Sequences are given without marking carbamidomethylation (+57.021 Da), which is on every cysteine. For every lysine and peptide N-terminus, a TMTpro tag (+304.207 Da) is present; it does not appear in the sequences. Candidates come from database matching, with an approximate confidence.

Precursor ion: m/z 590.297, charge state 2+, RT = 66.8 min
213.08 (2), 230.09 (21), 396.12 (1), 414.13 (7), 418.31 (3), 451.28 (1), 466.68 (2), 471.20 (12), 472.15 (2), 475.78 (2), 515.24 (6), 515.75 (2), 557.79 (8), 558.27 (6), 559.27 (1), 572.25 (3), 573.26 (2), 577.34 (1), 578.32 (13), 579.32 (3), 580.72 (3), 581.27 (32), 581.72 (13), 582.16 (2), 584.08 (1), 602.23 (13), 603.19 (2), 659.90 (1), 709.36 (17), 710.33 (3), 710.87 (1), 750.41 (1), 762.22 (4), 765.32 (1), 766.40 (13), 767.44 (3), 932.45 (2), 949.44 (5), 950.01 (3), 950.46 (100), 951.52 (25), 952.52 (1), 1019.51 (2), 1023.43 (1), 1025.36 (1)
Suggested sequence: LCMGPSPN
Confidence: very strong
Next best: n/a
Modified residues: only the fixed ones
Molecular formula: C43[13C]7H83N11[15N]2O15S2
Backbone bonds with an ion: 5 of 7
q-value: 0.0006
Neutral mass: 1178.579 Da
Explained peaks: {"y2": 230.09, "y4": 414.13, "y5": 471.20, "y6": 602.23, "y7": 762.22, "b1": 418.31, "b2": 578.32, "b3": 709.36, "b4": 766.40, "b6": 950.46, "precursor-H2O²⁺": 581.27, "y5 iso1": 472.15, "b2 iso1": 579.32, "y6 iso1": 603.19, "b3 iso1": 710.33, "b4 iso1": 767.44, "b6 iso1": 951.52}

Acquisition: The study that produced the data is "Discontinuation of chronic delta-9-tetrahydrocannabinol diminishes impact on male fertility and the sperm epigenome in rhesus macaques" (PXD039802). Sample species: Macaca mulatta. Seminal fluid proteins digested on S-Trap micro with trypsin, labelled with TMTpro 18-plex in two plexes with pooled references; 2D reversed-phase fractionation (20 fractions), 140-min LC, Orbitrap Fusion SPS-MS3. Sample details: run type: fraction series; material: seminal fluid; mixed conditions: pre-THC, moderate THC, heavy THC and post-discontinuation samples plus pooled reference. Enzymatic digestion was performed using trypsin. The measurements were made on Orbitrap Fusion. Fragments were measured at unit resolution, so match them within 0.5 m/z.